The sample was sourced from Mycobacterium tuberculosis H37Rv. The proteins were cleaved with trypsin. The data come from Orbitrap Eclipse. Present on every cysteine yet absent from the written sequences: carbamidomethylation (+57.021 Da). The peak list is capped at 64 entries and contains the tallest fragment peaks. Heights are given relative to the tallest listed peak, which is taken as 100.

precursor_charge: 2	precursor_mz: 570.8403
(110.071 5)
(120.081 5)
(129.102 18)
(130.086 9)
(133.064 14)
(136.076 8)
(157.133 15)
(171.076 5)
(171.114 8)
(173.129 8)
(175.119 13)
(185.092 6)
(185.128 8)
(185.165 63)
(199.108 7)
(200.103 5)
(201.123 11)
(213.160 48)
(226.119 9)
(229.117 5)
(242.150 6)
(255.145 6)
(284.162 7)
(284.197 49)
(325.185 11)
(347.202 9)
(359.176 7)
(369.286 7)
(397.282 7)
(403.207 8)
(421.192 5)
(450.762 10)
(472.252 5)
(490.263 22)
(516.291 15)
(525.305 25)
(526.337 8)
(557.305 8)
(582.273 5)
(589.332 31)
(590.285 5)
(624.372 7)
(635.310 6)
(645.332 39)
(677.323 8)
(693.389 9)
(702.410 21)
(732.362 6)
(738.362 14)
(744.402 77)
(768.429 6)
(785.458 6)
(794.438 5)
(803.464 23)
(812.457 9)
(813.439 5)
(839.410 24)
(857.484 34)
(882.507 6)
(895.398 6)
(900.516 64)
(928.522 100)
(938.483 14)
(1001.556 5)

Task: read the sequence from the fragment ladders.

The precursor at m/z 570.8403 with charge 2+ has a neutral mass of 1139.666 Da.

y ions: C-terminus first, starting mass water plus a proton (19.018):
y1 175.119: +156.101 = R
y3 403.207: +228.088 = a gap, perhaps M + P, or N + N
y4 516.291: +113.084 = L/I
y5 645.332: +129.041 = E
y6 744.402: +99.070 = V
y7 857.484: +113.082 = L/I
y8 928.522: +71.038 = A
Spacing between the final y ion and MH+: 212.15 = a gap, perhaps L/I + V

Take a proton (1.007) as the start and read the b series from the N-terminus:
b2 213.160: +212.153 = a gap, perhaps L/I + V
b3 284.197: +71.037 = A
b4 397.282: +113.085 = L/I

What the steps support is <212.153>ALVEL<228.088>R; they leave the rest open. L stands for leucine or isoleucine, which have the same mass.

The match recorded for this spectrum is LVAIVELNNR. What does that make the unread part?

212.153 Da is LV, whose residues add up to 212.152.
228.088 Da is NN, whose residues add up to 228.086.
Peptide mass: 1139.666 Da (calculated).

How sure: almost certain
Labelled peaks: {"y1": 175.119, "y3": 403.207, "y4": 516.291, "y5": 645.332, "y6": 744.402, "y7": 857.484, "y8": 928.522, "b2": 213.160, "b3": 284.197, "b4": 397.282, "a2": 185.165, "a4": 369.286, "AI-CO internal": 157.133, "VA internal": 171.114, "AI internal": 185.128, "VE-CO internal": 201.123, "VE internal": 229.117}